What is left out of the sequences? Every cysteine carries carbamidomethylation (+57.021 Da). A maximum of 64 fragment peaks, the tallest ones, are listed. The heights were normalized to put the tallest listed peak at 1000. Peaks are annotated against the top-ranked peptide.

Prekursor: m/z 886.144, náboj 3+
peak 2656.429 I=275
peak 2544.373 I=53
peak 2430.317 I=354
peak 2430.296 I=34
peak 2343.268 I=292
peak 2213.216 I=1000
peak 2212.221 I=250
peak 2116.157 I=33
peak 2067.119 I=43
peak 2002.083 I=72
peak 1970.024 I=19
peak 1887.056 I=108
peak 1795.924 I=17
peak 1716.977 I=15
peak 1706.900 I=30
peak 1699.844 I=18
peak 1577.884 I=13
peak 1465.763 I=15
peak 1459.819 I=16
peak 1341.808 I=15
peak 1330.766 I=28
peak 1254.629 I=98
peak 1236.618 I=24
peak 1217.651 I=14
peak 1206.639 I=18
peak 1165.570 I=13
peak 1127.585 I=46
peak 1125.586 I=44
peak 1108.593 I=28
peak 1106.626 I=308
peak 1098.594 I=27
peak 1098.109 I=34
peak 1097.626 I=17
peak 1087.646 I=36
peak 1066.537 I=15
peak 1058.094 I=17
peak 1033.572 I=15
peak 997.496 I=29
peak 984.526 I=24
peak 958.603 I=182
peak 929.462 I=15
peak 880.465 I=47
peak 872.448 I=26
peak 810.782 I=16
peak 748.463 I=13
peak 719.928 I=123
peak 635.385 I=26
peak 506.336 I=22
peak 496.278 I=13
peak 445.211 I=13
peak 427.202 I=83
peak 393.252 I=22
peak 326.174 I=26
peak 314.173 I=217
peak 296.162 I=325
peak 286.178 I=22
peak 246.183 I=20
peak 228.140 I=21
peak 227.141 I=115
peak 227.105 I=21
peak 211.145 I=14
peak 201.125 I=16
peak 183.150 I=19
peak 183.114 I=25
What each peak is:
y2 +VK: 246.183
y3 +F: 393.252
y4 +L: 506.336
y5 +E: 635.385
y6 +I: 748.463
y8 +PL: 958.603
y9 +E: 1087.646
y11 +DK: 1330.766
y12 +E: 1459.819
y16: 1887.056
y21-NH3 2+: 1206.639
precursor: 2656.429
Best match: [Carbamyl]-ALSMPLNGLKEEDKEPLIELFVK [very low, 35%] or none of these [medium, 65%]

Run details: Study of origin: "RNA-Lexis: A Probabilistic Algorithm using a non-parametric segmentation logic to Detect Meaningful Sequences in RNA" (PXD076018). Source species: Homo sapiens. The protease here was trypsin. Note that the instrument was Orbitrap Exploris 480. Fragment peaks have been charge-reduced to 1+ wherever their charge could be determined.